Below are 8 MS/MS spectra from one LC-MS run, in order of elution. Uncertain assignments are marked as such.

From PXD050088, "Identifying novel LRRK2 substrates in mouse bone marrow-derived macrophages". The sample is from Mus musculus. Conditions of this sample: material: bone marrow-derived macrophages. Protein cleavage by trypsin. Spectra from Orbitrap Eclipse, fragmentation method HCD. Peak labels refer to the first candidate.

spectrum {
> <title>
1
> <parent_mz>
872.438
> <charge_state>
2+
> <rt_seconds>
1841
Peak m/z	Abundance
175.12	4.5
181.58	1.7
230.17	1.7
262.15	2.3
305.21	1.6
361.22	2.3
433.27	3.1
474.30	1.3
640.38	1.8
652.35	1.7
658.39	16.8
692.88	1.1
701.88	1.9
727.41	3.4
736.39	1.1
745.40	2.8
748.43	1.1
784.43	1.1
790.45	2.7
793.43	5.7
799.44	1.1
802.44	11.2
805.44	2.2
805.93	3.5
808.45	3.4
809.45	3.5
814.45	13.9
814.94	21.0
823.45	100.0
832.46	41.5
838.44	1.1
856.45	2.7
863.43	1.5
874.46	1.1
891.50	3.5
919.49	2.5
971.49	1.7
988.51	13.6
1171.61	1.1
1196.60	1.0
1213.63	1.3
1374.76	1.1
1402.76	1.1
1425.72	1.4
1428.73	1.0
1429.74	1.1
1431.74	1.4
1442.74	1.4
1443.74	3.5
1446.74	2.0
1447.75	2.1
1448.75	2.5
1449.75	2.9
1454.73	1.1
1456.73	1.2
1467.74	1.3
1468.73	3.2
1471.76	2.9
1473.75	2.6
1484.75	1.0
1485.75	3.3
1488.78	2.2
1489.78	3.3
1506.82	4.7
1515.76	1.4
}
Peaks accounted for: y1+ at 175.12, y2+ at 262.15, y3+ at 361.22, y4+ at 474.30, y6+ at 658.39, b1+ at 433.27, b5+ at 790.45, b6+ at 919.49, y6-H2O+ at 640.38, y7-H3PO4+ at 727.41, y8-H3PO4+ at 856.45, y12-H3PO4+ at 1213.63, b7-H3PO4+ at 988.51, b11-H3PO4++ at 692.88, b12-H3PO4++ at 736.39, a6+ at 891.50, precursor-H3PO4++ at 823.45, precursor-H2O++ at 863.43, intact tag at 305.21
Proposed peptide: (tmtpro)-QGSGRES(ph)PSLVSR - very high
Molecular formula: C62[13C]7H120N21[15N]2O27P
Protein's organism: Mus musculus

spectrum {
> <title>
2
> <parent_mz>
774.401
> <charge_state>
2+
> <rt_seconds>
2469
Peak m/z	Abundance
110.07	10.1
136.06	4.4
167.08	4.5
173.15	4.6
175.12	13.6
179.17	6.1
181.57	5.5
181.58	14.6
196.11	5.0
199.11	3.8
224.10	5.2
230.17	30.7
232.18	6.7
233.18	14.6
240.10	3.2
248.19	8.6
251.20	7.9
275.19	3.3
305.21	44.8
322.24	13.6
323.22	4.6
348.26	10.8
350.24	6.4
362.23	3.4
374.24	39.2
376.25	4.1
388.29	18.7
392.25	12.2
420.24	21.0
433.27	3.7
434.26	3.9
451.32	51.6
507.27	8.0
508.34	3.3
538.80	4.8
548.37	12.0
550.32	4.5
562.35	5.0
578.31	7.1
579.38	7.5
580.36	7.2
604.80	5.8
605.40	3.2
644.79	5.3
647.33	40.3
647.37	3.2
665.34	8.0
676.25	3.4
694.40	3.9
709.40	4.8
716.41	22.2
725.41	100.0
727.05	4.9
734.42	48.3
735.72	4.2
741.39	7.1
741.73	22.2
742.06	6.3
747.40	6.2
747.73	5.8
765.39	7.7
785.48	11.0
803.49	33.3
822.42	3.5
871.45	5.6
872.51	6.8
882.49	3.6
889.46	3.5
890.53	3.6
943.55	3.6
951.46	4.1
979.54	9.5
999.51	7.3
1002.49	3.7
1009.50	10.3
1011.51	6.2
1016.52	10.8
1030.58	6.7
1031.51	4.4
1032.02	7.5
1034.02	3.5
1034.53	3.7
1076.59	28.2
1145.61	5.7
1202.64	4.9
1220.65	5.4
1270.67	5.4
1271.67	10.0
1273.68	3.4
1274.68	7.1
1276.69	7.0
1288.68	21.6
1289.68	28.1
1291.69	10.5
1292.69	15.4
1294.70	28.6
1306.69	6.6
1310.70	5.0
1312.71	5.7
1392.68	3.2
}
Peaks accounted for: y1+ at 451.32, y3+ at 694.40, y5+ at 882.49, y6+ at 979.54, y7+ at 1076.59, y7++ at 538.80, b7-H3PO4+ at 999.51, precursor-H3PO4++ at 725.41, precursor-H2O++ at 765.39, intact tag at 305.21
Proposed peptide: (tmtpro)-S(ph)PPSTENK(tmtpro) - moderate; (tmtpro)-S(ph)PPSTNEK(tmtpro) - very low
These differ by one swap of neighbours.

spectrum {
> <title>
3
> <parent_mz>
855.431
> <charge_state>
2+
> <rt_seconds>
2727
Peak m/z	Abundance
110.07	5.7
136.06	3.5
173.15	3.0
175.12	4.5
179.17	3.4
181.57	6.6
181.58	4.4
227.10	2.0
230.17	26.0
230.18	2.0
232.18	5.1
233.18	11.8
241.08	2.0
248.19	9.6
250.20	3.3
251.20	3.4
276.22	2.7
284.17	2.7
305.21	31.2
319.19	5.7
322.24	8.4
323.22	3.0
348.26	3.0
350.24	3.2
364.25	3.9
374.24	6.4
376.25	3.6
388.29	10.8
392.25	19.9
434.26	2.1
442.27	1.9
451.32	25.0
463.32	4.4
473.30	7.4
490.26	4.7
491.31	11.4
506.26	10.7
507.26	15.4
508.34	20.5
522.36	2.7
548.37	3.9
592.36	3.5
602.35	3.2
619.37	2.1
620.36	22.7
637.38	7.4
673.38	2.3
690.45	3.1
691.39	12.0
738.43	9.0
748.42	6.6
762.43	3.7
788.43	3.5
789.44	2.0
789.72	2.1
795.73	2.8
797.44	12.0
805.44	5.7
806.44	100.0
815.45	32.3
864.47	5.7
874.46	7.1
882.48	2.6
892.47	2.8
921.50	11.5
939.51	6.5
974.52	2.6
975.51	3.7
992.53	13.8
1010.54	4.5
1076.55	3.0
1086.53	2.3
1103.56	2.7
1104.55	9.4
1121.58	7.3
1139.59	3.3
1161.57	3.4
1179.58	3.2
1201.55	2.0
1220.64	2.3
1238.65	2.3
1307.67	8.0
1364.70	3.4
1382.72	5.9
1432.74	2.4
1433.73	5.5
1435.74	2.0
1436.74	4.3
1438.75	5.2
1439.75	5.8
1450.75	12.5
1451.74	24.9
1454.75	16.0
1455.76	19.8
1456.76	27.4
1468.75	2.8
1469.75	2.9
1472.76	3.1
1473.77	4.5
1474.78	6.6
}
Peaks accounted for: y1+ at 451.32, y2+ at 508.34, y3+ at 637.38, y4+ at 738.43, b1+ at 392.25, b2+ at 491.31, b3+ at 620.36, b4+ at 691.39, b5+ at 748.42, b6+ at 805.44, y3-H2O+ at 619.37, y6-H3PO4+ at 864.47, y7-H3PO4+ at 921.50, y8-H3PO4+ at 992.53, y9-H3PO4+ at 1121.58, y10-H3PO4+ at 1220.64, b2-H2O+ at 473.30, b3-H2O+ at 602.35, b4-H2O+ at 673.38, b7-H3PO4+ at 874.46, b8-H3PO4+ at 975.51, b9-H3PO4+ at 1104.55, b10-H3PO4+ at 1161.57, a1+ at 364.25, a2+ at 463.32, a3+ at 592.36, precursor-H3PO4++ at 806.44, intact tag at 305.21
Proposed peptide: (tmtpro)-SVEAGGS(ph)TEGK(tmtpro) - high; (tmtpro)-SVEAGGST(ph)EGK(tmtpro) - very low
The peaks do not settle the modification site.
Molecular formula: C56[13C]14H119N14[15N]4O28P
Protein's organism: Mus musculus

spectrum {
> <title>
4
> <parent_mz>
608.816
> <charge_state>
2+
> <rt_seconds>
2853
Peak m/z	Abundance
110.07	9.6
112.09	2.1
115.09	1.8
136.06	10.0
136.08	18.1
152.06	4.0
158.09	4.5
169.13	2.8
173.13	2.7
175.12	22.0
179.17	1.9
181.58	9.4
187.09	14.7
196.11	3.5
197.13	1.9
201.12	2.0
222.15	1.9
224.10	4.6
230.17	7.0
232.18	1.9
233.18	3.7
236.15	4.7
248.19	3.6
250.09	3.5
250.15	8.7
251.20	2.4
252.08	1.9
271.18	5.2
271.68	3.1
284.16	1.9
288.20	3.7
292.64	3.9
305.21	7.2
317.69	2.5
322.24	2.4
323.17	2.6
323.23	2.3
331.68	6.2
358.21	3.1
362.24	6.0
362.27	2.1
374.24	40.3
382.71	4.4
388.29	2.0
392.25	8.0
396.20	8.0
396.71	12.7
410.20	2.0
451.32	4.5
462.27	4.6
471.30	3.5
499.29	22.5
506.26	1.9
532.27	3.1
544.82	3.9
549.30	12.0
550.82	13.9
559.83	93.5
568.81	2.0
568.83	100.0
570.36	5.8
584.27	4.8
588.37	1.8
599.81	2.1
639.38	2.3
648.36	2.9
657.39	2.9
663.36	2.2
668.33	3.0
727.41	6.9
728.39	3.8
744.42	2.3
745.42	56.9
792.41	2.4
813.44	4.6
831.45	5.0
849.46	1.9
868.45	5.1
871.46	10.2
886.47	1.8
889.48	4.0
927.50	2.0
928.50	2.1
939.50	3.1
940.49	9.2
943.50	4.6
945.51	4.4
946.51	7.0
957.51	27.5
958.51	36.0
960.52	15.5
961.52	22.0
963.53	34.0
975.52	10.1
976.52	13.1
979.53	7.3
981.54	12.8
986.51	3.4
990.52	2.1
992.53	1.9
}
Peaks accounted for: y1+ at 175.12, y2+ at 288.20, y4+ at 462.27, y5+ at 549.30, y6+ at 648.36, y7+ at 745.42, b3+ at 668.33, y1-NH3+ at 158.09, y2-NH3+ at 271.18, y3-NH3+ at 358.21, y5-NH3+ at 532.27, y7-H2O+ at 727.41, y7-NH3+ at 728.39, b3-H3PO4+ at 570.36, b4-H3PO4+ at 657.39, b5-H3PO4+ at 744.42, b6-H3PO4+ at 831.45, precursor-H3PO4++ at 559.83, precursor-H2O++ at 599.81, internal PVS at 284.16, imm(R-NH3) at 112.09, intact tag at 305.21
Proposed peptide: (tmtpro)-S(ph)PVSSSLR - very high
Molecular formula: C42[13C]7H87N12[15N]2O19P
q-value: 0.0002
Protein's organism: Mus musculus

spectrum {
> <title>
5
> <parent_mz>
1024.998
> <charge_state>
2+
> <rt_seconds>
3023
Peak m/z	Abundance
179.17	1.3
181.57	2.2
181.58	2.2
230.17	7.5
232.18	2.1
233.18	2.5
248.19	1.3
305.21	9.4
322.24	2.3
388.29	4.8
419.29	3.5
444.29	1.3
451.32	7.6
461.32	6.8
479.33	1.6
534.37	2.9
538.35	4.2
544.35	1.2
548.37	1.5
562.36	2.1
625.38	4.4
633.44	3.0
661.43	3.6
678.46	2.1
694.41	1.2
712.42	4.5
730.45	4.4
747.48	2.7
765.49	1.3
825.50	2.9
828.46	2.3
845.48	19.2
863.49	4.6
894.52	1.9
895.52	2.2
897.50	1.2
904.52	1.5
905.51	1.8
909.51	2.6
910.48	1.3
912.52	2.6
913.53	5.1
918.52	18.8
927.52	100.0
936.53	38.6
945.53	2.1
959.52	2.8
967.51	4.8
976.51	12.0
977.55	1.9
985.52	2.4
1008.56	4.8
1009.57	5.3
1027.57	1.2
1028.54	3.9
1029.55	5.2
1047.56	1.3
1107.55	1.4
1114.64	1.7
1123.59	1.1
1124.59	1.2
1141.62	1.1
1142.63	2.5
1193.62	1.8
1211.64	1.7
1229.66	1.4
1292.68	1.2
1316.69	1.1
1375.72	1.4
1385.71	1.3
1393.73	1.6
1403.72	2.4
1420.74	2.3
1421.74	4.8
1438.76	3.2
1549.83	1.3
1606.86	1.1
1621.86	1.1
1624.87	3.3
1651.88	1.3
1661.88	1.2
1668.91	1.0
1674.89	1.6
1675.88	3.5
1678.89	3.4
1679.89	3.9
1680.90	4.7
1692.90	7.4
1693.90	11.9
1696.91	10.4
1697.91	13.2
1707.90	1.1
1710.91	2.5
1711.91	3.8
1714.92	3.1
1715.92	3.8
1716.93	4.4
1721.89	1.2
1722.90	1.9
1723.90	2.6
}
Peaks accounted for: y1+ at 451.32, y2+ at 538.35, y3+ at 625.38, y4+ at 712.42, y5+ at 825.50, b1+ at 461.32, b2+ at 562.36, b3+ at 661.43, y4-H2O+ at 694.41, y6-H3PO4+ at 894.52, y7-H3PO4+ at 1008.56, y8-H3PO4+ at 1123.59, b2-H2O+ at 544.35, b4-H3PO4+ at 730.45, b5-H3PO4+ at 845.48, b6-H3PO4+ at 959.52, a2+ at 534.37, a3+ at 633.44, intact tag at 305.21, y6-H3PO4+ 13C at 895.52, y7-H3PO4+ 13C at 1009.57, y8-H3PO4+ 13C at 1124.59
Proposed peptide: (tmtpro)-RTVS(ph)DNS(ph)LSSSK(tmtpro) - very high
Molecular formula: C66[13C]14H141N19[15N]4O34P2
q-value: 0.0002
Protein's organism: Mus musculus

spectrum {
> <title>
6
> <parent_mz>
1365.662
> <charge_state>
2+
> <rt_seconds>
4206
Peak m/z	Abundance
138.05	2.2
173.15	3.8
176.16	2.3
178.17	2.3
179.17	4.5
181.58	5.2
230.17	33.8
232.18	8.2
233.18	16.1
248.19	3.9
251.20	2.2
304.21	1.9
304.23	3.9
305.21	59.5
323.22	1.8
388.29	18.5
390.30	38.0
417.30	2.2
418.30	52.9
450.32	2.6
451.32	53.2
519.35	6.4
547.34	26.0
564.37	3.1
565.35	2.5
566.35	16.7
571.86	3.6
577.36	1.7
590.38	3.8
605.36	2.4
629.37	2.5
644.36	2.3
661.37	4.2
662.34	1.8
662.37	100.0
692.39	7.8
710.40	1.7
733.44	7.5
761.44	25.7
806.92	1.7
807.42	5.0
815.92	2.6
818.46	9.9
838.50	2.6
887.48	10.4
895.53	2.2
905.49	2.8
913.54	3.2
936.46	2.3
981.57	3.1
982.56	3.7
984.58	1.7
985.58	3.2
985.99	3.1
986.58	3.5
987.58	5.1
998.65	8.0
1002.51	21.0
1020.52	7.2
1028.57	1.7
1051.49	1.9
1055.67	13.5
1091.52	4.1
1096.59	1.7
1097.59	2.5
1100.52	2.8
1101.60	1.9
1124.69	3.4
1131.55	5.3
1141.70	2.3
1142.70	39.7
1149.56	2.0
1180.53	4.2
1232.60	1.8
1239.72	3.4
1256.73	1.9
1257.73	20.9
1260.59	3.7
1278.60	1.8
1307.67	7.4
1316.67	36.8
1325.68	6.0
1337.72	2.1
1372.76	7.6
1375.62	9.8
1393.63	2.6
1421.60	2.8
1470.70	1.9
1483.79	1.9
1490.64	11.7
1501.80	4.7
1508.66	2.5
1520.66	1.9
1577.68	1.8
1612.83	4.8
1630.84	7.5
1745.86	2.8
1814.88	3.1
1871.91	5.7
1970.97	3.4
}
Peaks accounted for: y1+ at 451.32, y2+ at 566.35, y3+ at 998.65, y4+ at 1055.67, y5+ at 1142.70, y6+ at 1257.73, y7+ at 1372.76, y8+ at 1501.80, y9+ at 1630.84, y9++ at 815.92, y10+ at 1745.86, b1+ at 418.30, b2+ at 547.34, b3+ at 662.37, b4+ at 761.44, b5+ at 818.46, y5-H2O+ at 1124.69, y6-H2O+ at 1239.72, y8-H2O+ at 1483.79, y9-H2O+ at 1612.83, y9-H2O++ at 806.92, y9-NH3++ at 807.42, y11-H3PO4+ at 1814.88, y12-H3PO4+ at 1871.91, y12-H3PO4++ at 936.46, y13-H3PO4+ at 1970.97, y13-H3PO4++ at 985.99, b3-H2O+ at 644.36, b6-H3PO4+ at 887.48, b7-H3PO4+ at 1002.51, b8-H3PO4+ at 1131.55, b9-H3PO4+ at 1260.59, b10-H3PO4+ at 1375.62, b11-H3PO4+ at 1490.64, b12-H3PO4+ at 1577.68, b15-H3PO4++ at 1091.52, a1+ at 390.30, a2+ at 519.35, a4+ at 733.44, precursor-H3PO4++ at 1316.67, internal SGK(tmtpro) at 577.36, internal GK(tmtpro)D at 605.36, internal DSGK(tmtpro) at 692.39, intact tag at 305.21
Proposed peptide: (tmtpro)-IEDVGS(ph)DEEDDSGK(tmtpro)DK(tmtpro) - very high
Molecular formula: C92[13C]21H184N21[15N]6O47P
Protein's organism: Mus musculus

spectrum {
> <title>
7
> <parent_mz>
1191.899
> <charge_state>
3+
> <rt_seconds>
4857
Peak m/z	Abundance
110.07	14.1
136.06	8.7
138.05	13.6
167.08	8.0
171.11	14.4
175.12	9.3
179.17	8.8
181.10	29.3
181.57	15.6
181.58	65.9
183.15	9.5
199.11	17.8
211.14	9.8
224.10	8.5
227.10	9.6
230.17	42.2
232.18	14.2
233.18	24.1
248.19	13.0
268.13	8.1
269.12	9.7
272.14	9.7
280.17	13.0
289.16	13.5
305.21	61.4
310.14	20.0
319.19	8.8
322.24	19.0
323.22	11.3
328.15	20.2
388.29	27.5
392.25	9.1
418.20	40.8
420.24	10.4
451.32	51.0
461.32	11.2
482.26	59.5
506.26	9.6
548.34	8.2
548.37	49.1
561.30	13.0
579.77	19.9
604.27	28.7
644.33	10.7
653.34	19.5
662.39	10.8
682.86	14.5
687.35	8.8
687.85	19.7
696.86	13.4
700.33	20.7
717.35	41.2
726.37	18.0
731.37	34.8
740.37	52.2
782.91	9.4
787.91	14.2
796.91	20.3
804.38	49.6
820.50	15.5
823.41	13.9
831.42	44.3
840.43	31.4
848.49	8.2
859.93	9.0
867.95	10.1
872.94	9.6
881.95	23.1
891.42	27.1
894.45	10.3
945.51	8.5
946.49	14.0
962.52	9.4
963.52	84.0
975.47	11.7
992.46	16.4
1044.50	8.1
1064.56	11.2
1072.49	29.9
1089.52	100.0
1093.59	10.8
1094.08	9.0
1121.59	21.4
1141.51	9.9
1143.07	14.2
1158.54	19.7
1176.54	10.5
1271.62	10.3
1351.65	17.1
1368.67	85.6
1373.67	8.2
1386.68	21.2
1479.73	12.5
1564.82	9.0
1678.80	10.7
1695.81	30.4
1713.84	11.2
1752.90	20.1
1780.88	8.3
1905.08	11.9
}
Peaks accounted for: y2+ at 289.16, y3+ at 418.20, y5+ at 604.27, y6+ at 717.35, y7+ at 804.38, y8+ at 891.42, y9+ at 992.46, y10+ at 1089.52, b1+ at 461.32, b2+ at 548.34, b3+ at 662.39, b5+ at 848.49, b6+ at 963.52, b6++ at 482.26, b7+ at 1064.56, b8+ at 1121.59, b8++ at 561.30, b10++ at 653.34, b11++ at 696.86, b12+ at 1479.73, b12++ at 740.37, b13++ at 796.91, b14++ at 840.43, y2-NH3+ at 272.14, y6-NH3+ at 700.33, y10-NH3+ at 1072.49, y11-H3PO4+ at 1158.54, y11-H3PO4++ at 579.77, y12-H3PO4+ at 1271.62, y13-H3PO4+ at 1368.67, y16-H3PO4+ at 1695.81, b6-H2O+ at 945.51, b6-NH3+ at 946.49, b10-H2O++ at 644.33, b11-H2O++ at 687.85, b12-H2O++ at 731.37, b13-H2O++ at 787.91, b14-H2O++ at 831.42, b15-H2O++ at 881.95, a5+ at 820.50, a8+ at 1093.59, internal LG at 171.11, internal TP-H2O at 181.10, internal PL-CO at 183.15, internal TP at 199.11, internal PL at 211.14, internal EP at 227.10, internal PTE-H2O at 310.14, internal PTE at 328.15, intact tag at 305.21
Proposed peptide: (tmtpro)-RSNSVDTGPSSSLSTPTEPLS(ph)PTSSLGEERN - low; (tmtpro)-RSNSVDTGPSSSLST(ph)PTEPLSPTSSLGEERN - very low; (tmtpro)-RSNSVDTGPSSSLS(ph)TPTEPLSPTSSLGEERN - very low
The peaks do not settle the modification site.
Protein's organism: Mus musculus

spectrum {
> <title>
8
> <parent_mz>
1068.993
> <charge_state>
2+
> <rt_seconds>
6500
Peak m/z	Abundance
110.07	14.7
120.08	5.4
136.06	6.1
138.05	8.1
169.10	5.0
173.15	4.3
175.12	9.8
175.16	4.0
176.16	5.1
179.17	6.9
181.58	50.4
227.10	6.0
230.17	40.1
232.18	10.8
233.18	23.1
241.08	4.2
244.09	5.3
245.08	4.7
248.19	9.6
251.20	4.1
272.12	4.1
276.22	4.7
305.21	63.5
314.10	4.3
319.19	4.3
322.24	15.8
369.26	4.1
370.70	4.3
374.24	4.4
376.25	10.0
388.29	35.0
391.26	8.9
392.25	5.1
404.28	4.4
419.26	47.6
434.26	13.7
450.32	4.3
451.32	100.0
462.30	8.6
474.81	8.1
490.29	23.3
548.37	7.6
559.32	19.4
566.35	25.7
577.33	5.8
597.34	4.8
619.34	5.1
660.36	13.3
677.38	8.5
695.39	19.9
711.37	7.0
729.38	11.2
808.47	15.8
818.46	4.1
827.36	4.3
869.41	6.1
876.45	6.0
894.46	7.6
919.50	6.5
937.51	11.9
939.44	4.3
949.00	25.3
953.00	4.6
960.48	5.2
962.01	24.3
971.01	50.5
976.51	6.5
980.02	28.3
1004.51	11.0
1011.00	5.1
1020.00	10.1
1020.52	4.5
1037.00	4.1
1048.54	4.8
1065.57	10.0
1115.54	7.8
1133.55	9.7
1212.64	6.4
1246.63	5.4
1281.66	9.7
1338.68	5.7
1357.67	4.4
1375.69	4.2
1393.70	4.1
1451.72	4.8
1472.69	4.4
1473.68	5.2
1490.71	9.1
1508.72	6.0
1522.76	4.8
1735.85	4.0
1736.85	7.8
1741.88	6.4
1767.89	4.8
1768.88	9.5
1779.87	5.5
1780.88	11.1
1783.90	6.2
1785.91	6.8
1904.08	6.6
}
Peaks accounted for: y1+ at 451.32, y2+ at 566.35, y3+ at 695.39, y4+ at 808.47, y5+ at 937.51, y6+ at 1065.57, y7+ at 1212.64, b1+ at 419.26, b2+ at 490.29, b3+ at 577.33, y3-H2O+ at 677.38, y5-H2O+ at 919.50, y6-NH3+ at 1048.54, y8-H3PO4+ at 1281.66, b3-H2O+ at 559.32, b4-H3PO4+ at 660.36, b5-H3PO4+ at 827.36, a1+ at 391.26, a2+ at 462.30, precursor-H3PO4++ at 1020.00, imm(F) at 120.08, intact tag at 305.21
Proposed peptide: (tmtpro)-NAST(ph)S(ph)FQELEDK(tmtpro) - moderate; (tmtpro)-NAS(ph)TS(ph)FQELEDK(tmtpro) - very low
The peaks do not settle the modification site.
Protein's organism: Mus musculus